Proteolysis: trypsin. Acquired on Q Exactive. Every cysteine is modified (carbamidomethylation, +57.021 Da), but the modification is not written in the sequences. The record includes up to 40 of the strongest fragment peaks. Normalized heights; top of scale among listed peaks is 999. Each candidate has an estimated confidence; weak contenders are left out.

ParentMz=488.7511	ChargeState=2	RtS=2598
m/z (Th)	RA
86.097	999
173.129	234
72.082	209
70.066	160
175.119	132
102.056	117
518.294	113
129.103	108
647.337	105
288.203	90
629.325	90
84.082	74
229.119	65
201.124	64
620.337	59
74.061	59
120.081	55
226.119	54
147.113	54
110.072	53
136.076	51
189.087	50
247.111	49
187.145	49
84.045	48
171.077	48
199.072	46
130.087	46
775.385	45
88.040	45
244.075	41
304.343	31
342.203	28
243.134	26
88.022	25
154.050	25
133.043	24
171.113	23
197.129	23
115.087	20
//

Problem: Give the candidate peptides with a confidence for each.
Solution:
1. ESIETEIR (prob. 0.95)

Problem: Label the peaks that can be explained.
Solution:
mz,ion
74.061,immonium T
84.045,immonium E-H2O
86.097,immonium L/I
102.056,a(1)
173.129,int SI-CO
175.119,y(1)
189.087,a(2)
199.072,b(2)-H2O
201.124,int SI
243.134,int IE
288.203,y(2)
518.294,y(4)
629.325,y(5)-H2O
647.337,y(5)

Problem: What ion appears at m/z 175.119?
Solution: Ion: y(1). m/z: 175.119. Corresponds to the last residue (R), charge 1+.

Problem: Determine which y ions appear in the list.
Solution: y1, y2, y4 and y5.

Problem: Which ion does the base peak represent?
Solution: The peak at m/z 86.097 belongs to immonium L/I, i.e. the immonium ion of leucine or isoleucine.